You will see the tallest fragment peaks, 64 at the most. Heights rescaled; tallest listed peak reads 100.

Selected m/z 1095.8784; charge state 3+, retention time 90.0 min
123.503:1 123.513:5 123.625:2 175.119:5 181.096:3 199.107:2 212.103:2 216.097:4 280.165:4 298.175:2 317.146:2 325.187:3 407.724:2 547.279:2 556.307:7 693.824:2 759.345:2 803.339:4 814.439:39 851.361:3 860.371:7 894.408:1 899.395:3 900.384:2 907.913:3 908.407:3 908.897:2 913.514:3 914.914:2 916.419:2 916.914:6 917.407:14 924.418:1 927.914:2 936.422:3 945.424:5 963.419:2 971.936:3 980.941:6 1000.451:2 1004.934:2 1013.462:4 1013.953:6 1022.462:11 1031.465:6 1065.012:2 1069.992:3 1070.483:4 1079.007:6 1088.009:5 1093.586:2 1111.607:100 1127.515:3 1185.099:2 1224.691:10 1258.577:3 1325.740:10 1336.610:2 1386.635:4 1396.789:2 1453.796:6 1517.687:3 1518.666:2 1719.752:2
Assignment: TNTGGSENRPPFQMSDLGATLPTVPGLSAVDR, probability 99%
Mass error: +1.2 ppm; Cleavages seen: 16 of 31; Neutral mass: 3284.613 Da; Order not shown by the fragments: T1-N2, G4-R9, P10-F12, S15-D16, P22-T23, P25-L27, S28-D31
Assignments:
123.503 1 ?
123.513 5 ?
123.625 2 ?
175.119 5 y1
181.096 3 internal PT-H2O
199.107 2 internal PT
212.103 2 ?
216.097 4 b2
280.165 4 internal PTV-H2O
298.175 2 internal PTV
317.146 2 b3
325.187 3 ?
407.724 2 y8(2+)
547.279 2 y5
556.307 7 y11(2+)
693.824 2 b13(2+)
759.345 2 b14(2+)
803.339 4 ?
814.439 39 y8
851.361 3 b16-H2O(2+)
860.371 7 b16(2+)
894.408 1 ?
899.395 3 b9-H2O
900.384 2 b9-NH3
907.913 3 b17-H2O(2+)
908.407 3 b17-NH3(2+)
908.897 2 ?
913.514 3 y9
914.914 2 ?
916.419 2 ?
916.914 6 b17(2+)
917.407 14 b9
924.418 1 ?
927.914 2 ?
936.422 3 b18-H2O(2+)
945.424 5 b18(2+)
963.419 2 ?
971.936 3 b19-H2O(2+)
980.941 6 b19(2+)
1000.451 2 ?
1004.934 2 ?
1013.462 4 ?
1013.953 6 ?
1022.462 11 b20-H2O(2+)
1031.465 6 b20(2+)
1065.012 2 ?
1069.992 3 ?
1070.483 4 ?
1079.007 6 b21-H2O(2+)
1088.009 5 b21(2+)
1093.586 2 ?
1111.607 100 y11
1127.515 3 ?
1185.099 2 y23(2+)
1224.691 10 y12
1258.577 3 b12
1325.740 10 y13
1336.610 2 ?
1386.635 4 b13
1396.789 2 y14
1453.796 6 y15
1517.687 3 b14
1518.666 2 ?
1719.752 2 ?

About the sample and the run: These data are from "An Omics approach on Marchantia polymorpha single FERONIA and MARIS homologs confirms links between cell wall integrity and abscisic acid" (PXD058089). Sample species: Marchantia polymorpha. Sample details: run type: fraction series; material: thallus with rhizoids; pooled conditions: Tak-1, Tak-2, Mpfer-1, Mpmri-1; extract: strong cation exchange fractionation; fraction: SCX fraction 8. The protein sample was treated with trypsin for digestion. Instrument = Q Exactive Plus; fragmentation = HCD.